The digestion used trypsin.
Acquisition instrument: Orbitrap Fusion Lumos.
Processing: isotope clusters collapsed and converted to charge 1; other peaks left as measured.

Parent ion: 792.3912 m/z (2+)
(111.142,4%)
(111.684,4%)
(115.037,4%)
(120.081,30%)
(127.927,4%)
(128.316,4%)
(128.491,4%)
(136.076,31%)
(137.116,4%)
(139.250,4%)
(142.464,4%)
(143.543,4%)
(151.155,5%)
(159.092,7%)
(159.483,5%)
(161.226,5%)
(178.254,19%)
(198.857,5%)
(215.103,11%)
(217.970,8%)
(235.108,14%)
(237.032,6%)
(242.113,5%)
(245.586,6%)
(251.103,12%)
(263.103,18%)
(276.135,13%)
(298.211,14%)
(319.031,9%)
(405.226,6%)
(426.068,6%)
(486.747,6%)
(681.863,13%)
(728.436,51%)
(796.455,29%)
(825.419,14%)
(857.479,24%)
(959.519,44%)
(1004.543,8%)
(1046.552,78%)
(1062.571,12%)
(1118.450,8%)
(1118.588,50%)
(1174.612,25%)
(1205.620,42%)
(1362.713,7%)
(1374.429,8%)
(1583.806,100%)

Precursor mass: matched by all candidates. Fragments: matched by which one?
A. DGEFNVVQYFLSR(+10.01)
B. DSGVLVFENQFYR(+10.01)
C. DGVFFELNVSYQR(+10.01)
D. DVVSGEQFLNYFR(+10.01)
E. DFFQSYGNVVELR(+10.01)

E; DFFQSYGNVVELR(+10.01). Matching the b and y ions to the spectrum gives 0 for A, 0 for B, 0 for C, 1 for D and 6 for E.

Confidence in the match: 0.99
Peak annotations: y2 (298.211); y7 (796.455); y8 (959.519); y9 (1046.552); y10 (1174.612); b2 (263.103); a2 (235.108); immonium F (120.081); immonium Y (136.076)